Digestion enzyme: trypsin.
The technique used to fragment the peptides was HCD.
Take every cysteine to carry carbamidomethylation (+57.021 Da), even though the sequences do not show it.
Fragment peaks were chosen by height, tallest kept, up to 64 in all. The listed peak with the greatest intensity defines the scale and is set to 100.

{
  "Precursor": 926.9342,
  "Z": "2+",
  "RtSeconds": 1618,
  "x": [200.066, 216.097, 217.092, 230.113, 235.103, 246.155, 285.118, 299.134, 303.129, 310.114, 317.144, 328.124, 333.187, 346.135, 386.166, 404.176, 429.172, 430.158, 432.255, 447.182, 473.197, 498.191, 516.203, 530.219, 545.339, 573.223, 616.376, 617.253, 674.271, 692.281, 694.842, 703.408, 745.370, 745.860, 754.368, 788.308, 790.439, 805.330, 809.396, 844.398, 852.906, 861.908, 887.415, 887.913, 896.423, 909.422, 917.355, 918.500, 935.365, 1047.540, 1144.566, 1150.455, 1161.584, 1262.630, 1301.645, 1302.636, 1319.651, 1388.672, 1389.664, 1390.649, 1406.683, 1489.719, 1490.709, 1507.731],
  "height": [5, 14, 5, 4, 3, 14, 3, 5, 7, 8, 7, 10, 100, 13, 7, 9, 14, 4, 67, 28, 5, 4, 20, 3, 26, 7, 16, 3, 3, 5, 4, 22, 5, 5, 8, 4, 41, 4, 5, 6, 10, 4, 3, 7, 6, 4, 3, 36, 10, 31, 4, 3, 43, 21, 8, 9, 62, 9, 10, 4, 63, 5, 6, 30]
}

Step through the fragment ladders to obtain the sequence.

Precursor m/z 926.9342 at 2+ works out to 1851.854 Da neutral mass.

The y series is read from the C-terminus and starts from water plus a proton (19.018):
y2 246.155: +227.137 = possibly A + R, or L/I + N, or Q + V
y3 333.187: +87.032 = S
y4 432.255: +99.068 = V
y5 545.339: +113.084 = L/I
y6 616.376: +71.037 = A
y7 703.408: +87.032 = S
y8 790.439: +87.031 = S
y9 918.500: +128.061 = Q
y10 1047.540: +129.040 = E
y11 1161.584: +114.044 = N
y12 1262.630: +101.046 = T
y13 1319.651: +57.021 = G
y14 1406.683: +87.032 = S
y15 1507.731: +101.048 = T
MH+ minus the last y ion: 345.13 = a stretch of undetermined residues

b series from the N-terminal end, starting value H+ (1.007):
b(n) 346.135: +345.128 = a stretch of undetermined residues
b(n) 447.182: +101.047 = T
b(n) 692.281: +245.099 = possibly M + N
b(n) 935.365: +243.084 = possibly D + Q, or E + N, or G + W
b(n) 1150.455: +215.090 = possibly N + T, or Q + S

Together the steps give {345.128}TSGTNEQSSALVS{227.137}, with each open stretch written as its mass. Leu and Ile weigh the same, so both are written L.

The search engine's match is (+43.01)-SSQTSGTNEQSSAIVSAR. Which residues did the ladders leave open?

(+43.01)-SSQ weighs 345.128, for the gap of 345.128.
AR weighs 227.138, for the gap of 227.137.
Total: 1851.856 Da calculated, 1851.854 Da from the precursor.

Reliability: confident, 99%
Fragment matches: y3 333.187, y4 432.255, y14 1406.683, y13 1319.651, y11 1161.584, y8 790.439, y9 918.500, y10 1047.540, y15 1507.731, b4 447.182, y5 545.339, y7 703.408, y12 1262.630, b5-H2O 516.203, y6 616.376, b4-H2O 429.172, internal SQ 216.097, y2 246.155, b3 346.135, b3-H2O 328.124, y14-NH3 1389.664, b9 935.365, y17-H2O 2+ 852.906, y14-H2O 1388.672, y13-NH3 1302.636, internal SQTS 404.176, y15 2+ 754.368, y13-H2O 1301.645, internal QSS 303.129, b6-H2O 573.223, internal SQT 317.144, y15-NH3 1490.709, b7 692.281, y15-H2O 1489.719, y16-H2O 2+ 809.396, y15-H2O 2+ 745.370, y15-NH3 2+ 745.860, internal TNEQ 473.197, b2-H2O 200.066, internal SQT-H2O 299.134, y11-NH3 1144.566, b4-NH3 430.158, b8-H2O 788.308, y14-H2O 2+ 694.842, internal QT 230.113, y17 2+ 861.908, b9-H2O 917.355, b11 1150.455, b7-H2O 674.271, internal QSS-H2O 285.118